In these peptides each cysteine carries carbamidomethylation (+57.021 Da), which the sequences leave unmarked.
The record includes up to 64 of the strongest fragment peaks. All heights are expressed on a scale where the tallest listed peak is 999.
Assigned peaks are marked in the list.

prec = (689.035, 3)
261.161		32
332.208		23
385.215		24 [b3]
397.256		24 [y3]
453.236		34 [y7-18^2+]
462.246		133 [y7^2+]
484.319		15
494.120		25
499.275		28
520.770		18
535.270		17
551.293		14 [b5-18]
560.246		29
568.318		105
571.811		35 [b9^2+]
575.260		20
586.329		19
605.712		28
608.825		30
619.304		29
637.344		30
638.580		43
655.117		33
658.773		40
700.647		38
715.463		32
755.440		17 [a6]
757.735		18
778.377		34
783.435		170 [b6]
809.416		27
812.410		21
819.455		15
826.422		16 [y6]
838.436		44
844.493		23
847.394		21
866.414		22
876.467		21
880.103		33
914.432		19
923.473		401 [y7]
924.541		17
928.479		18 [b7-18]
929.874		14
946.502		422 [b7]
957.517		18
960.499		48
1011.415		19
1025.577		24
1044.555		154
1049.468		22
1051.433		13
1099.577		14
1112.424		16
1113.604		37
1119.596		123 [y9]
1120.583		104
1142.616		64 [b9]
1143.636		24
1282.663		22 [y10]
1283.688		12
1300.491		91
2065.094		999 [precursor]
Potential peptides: {"RLDPSK[hydroxyisobutyryl]YPVPENWLHK": "low"}
Measured neutral mass: 2064.083 Da

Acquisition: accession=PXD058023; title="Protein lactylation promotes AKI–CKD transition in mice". Species sampled: Mus musculus. Conditions of this sample: material: kidney. Protease: trypsin. Instrument: timsTOF Pro. Charge deconvolution was applied to those fragments whose charge was readable.